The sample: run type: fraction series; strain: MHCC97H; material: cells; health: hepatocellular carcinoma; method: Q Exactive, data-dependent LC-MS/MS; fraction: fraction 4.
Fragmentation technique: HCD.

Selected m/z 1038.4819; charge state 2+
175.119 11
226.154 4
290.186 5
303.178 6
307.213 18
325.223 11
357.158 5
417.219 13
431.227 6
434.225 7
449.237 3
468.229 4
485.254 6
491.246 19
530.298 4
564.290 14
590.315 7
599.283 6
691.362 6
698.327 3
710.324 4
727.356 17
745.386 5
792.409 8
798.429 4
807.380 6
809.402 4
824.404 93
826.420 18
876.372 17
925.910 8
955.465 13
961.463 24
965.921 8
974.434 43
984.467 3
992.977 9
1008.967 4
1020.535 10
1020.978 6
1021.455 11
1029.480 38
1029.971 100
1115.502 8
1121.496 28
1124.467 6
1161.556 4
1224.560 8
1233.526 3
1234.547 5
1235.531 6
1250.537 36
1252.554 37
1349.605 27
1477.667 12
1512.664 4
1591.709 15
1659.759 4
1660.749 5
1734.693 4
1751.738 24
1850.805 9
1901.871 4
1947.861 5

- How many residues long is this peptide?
  Peptide length = 16 residues.

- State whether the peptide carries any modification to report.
  Yes. What should be reported: carbamidomethylation on C4 and carbamidomethylation on C9.

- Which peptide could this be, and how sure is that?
  1) KPVC(+57.02)NQVEC(+57.02)HPYFNQR (prob. 99%)

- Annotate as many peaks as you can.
  p-NH3++ = 1029.97; y6 = 824.40; y15++ = 974.43; p-H2O++ = 1029.48; b10 = 1252.55; y9 = 1250.54; y8 = 1121.50; b11 = 1349.61; y13 = 1751.74; y7 = 961.46; b7 = 826.42; b3-H2O = 307.21; b6 = 727.36; y13++ = 876.37; y12 = 1591.71; y4 = 564.29; b8 = 955.47; y3 = 417.22; y11 = 1477.67; b3 = 325.22; y1 = 175.12; y14 = 1850.81; a10 = 1224.56; y14++ = 925.91; b9 = 1115.50; y15-NH3++ = 965.92; b10-NH3 = 1235.53; y6-NH3 = 807.38; y2 = 303.18; b4 = 485.25; internal PVC(+57.02) = 357.16; b10-H2O = 1234.55; y15 = 1947.86; b12 = 1512.66; b6-NH3 = 710.32; b2 = 226.15; b7-NH3 = 809.40; b4-NH3 = 468.23; a7 = 798.43; internal PVC(+57.02)NQV = 698.33

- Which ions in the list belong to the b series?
  b2, b3, b4, b6, b7, b8, b9, b10, b11 and b12.